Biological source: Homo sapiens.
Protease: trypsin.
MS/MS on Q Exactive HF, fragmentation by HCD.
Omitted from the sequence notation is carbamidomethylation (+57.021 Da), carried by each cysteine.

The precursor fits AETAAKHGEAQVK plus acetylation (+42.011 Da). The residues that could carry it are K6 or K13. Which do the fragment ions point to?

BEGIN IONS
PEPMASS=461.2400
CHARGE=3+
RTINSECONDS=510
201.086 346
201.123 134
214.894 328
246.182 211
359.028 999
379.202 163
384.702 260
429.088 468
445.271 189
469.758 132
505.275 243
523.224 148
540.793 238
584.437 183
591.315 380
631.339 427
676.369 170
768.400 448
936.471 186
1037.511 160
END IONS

AETAAK[Acetyl]HGEAQVK, with K6 as the site. K6 accounts for y7^2 at 384.702, y6 at 631.339 and y7 at 768.400, which K13 cannot do.

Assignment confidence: 99%
Ion assignments:
mz,ion
201.086,b2
246.182,y2
384.702,y7^2
445.271,y4
469.758,y8^2
505.275,y9^2
540.793,y10^2
591.315,y11^2
631.339,y6
768.400,y7